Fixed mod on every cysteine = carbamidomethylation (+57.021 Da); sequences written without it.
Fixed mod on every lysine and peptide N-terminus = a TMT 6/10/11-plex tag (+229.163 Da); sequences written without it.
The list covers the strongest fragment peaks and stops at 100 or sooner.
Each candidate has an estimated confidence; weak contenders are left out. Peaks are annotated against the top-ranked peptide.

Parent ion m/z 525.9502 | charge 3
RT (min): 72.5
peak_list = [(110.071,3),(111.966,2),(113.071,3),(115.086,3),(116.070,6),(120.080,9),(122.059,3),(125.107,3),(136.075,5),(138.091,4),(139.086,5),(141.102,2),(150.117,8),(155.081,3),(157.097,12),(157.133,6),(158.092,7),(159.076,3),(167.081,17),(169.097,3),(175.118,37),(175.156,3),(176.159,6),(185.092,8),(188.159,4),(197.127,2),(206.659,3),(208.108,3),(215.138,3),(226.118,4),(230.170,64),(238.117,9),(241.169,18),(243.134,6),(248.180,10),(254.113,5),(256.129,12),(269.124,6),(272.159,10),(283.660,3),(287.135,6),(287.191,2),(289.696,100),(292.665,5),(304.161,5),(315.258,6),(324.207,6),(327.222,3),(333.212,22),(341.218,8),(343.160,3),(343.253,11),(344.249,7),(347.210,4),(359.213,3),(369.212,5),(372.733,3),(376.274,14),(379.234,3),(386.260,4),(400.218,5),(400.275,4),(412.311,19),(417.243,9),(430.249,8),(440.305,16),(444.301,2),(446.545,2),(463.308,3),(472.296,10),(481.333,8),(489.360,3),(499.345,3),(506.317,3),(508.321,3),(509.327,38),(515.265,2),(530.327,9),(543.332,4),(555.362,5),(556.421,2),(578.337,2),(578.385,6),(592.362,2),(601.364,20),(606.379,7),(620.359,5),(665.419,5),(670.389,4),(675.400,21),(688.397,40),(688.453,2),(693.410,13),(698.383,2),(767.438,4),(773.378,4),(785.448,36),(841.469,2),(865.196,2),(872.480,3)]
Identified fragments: y1-17 (158.09), y1 (175.12), tag ion (230.17), PSA-18 internal (238.12), PSA internal (256.13), SAI internal (272.16), y2-17 (287.14), y2 (304.16), b1 (327.22), SPSA internal (343.16), PSAI internal (369.21), y3-17 (400.22), a2 (412.31), y3 (417.24), b2 (440.31), b3-98 (509.33), y4 (530.33), y5 (601.36), b4-98 (606.38), y6-18 (670.39), y6 (688.40), b5-98 (693.41), y7-18 (767.44), b5-18 (773.38), y7 (785.45), y8 (872.48)
Ranked matches: {"PIS(+79.97)PSPSAILER": "confident, 99%"}
PTMs: phosphorylation on S3; Chemical formula: C64[13C]4H116N16[15N]O23P; Error: +1.0 ppm; Bond coverage: 10 of 11; Measured neutral mass: 1574.829 Da; Residues whose order the peaks leave open: S3-P4

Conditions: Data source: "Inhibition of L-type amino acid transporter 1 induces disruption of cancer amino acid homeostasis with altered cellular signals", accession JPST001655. Species of origin: Homo sapiens. Recorded for this sample: material: biliary tract cancer cells; strain: KKU-213; time: 30 min; extract: Fe(III)-IMAC phosphopeptide enrichment. Proteolytic enzyme: trypsin. Instrument for these spectra: Q Exactive.